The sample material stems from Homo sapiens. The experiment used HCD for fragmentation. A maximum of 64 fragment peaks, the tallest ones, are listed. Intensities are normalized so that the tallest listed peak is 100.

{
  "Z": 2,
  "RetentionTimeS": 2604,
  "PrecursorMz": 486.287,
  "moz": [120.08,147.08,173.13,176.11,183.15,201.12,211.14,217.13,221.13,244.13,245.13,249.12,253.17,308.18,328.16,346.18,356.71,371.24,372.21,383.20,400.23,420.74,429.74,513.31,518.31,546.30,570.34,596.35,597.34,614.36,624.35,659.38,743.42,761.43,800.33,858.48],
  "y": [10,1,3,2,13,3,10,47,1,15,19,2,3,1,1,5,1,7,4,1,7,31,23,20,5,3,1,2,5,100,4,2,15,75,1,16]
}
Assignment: IPFTLRPQ - 0.99
Monoisotopic mass: 970.5600 Da | Intensity explained: 94% | Cleavages seen: 7 of 7 | Source protein: Intron Large complex component GCFC2 (GCFC2, P16383) | Measured neutral mass: 970.559 Da
Labelled peaks:
y1: 147.08
y2: 244.13
y3: 400.23
y4: 513.31
y5: 614.36
y6: 761.43
y7: 858.48
y7++: 429.74
b2: 211.14
y3-NH3: 383.20
y5-H2O: 596.35
y6-H2O: 743.42
y6-H2O++: 372.21
y7-H2O++: 420.74
a2: 183.15
PF-CO internal: 217.13
FT-CO internal: 221.13
PF internal: 245.13
FT internal: 249.12
PFT-H2O internal: 328.16
PFT internal: 346.18
TLR internal: 371.24
FTLR internal: 518.31
imm F: 120.08